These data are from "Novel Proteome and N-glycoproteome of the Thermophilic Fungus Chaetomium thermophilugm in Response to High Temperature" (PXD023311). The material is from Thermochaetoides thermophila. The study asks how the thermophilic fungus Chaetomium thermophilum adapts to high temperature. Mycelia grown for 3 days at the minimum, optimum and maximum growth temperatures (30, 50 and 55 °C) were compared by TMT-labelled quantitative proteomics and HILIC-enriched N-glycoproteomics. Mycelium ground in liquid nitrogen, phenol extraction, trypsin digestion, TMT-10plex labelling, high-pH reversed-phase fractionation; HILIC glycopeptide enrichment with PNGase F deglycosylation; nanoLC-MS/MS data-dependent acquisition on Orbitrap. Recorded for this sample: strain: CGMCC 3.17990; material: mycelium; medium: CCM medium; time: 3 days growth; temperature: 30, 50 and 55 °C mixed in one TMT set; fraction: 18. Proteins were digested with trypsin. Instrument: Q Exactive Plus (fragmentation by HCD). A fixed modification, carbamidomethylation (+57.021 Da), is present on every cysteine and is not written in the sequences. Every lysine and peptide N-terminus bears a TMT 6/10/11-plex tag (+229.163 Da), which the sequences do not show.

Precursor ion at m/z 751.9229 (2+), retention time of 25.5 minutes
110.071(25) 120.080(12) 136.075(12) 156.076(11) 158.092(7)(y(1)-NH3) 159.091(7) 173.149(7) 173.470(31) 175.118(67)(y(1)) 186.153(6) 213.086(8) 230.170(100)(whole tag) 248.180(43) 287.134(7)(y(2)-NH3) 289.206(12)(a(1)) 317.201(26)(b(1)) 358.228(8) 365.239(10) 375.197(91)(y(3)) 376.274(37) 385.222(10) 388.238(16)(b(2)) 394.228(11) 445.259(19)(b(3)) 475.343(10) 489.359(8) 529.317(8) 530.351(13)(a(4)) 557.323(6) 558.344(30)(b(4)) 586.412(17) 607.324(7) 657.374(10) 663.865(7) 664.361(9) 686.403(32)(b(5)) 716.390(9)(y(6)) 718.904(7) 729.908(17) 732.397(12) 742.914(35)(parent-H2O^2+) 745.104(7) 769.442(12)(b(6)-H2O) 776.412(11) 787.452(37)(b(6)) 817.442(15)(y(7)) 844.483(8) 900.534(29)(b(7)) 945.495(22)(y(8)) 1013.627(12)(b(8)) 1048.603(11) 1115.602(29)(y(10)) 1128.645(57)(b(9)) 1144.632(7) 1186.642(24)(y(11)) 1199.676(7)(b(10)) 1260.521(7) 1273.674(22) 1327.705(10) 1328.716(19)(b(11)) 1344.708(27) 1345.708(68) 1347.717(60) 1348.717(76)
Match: SAGIQTLLDAER (confidence 99%)
Mods: only the fixed ones; Formula: C61[13C]4H112N17[15N]O22; Theoretical neutral mass: 1501.8303 Da; Error: +0.6 ppm; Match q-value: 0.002; Protein match: V-type proton ATPase subunit G (CTHT_0045530, G0S9E2); Residues: 6-17; Taxon: Chaetomium thermophilum; Precursor neutral mass: 1501.831 Da; Peptide ends: one end was not made by the enzyme